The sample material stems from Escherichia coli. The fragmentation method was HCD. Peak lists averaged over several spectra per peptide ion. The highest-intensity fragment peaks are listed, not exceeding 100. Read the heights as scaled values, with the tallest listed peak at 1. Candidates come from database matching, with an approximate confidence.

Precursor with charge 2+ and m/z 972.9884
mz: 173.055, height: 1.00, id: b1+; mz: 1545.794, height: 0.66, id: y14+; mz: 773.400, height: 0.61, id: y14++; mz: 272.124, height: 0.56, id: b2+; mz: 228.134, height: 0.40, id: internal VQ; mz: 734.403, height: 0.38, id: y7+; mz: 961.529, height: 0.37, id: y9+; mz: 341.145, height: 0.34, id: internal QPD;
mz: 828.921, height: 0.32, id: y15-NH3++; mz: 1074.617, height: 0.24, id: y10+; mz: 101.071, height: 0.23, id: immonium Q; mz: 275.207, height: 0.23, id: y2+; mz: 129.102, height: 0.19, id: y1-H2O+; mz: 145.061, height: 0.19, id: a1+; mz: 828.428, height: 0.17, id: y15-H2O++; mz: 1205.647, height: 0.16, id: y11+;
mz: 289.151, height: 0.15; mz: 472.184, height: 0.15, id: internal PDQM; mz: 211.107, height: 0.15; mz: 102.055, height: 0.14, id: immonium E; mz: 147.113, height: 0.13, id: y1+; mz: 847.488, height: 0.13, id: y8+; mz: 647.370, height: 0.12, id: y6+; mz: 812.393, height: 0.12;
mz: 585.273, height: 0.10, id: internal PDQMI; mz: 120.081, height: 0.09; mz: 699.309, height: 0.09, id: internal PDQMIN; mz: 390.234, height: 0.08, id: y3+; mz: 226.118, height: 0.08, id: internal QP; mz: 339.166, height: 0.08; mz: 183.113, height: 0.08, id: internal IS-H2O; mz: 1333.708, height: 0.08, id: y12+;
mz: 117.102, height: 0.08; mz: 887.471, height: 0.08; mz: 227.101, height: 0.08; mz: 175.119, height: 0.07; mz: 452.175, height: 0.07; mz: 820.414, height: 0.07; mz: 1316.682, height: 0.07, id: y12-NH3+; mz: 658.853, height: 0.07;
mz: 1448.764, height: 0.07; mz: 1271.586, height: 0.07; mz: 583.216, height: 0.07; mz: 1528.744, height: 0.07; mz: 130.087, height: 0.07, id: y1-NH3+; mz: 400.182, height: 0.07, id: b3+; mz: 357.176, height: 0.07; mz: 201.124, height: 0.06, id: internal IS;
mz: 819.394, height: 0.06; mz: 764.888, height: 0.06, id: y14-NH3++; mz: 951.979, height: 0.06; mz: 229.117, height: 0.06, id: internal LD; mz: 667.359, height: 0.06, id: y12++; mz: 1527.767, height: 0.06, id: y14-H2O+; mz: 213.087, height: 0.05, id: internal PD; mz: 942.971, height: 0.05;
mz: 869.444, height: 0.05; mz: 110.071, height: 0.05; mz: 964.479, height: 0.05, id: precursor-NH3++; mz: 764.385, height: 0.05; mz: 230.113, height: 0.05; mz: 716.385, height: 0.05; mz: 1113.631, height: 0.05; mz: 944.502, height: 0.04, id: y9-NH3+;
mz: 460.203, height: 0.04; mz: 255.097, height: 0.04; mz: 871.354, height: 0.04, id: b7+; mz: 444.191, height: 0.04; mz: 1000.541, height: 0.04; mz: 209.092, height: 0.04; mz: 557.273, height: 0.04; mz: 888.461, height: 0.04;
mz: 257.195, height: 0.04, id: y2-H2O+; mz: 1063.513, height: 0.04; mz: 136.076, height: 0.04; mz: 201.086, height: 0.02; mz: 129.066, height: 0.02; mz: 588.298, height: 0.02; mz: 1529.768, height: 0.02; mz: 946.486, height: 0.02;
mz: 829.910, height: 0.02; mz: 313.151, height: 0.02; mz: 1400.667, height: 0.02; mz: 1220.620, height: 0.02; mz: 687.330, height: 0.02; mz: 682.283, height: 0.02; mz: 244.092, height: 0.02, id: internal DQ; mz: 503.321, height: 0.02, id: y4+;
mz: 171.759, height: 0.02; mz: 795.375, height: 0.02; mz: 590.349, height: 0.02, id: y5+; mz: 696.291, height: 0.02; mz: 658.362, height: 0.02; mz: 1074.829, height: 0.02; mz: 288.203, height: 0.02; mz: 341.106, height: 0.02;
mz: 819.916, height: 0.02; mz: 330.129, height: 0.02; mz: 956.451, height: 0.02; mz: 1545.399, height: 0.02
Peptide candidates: {"(carb)-EVQPDQMINISGSLDKK": 0.99}
PTMs: carbamylation on the N-terminus; Calculated mass: 1943.9622 Da; Matched intensity: 75%; Bonds covered: 15 of 16; Source protein: Uncharacterized protein YdeI (ydeI, P31130); Protein positions: 101-117; Taxon: Escherichia coli; Order not shown by the fragments: P4-D5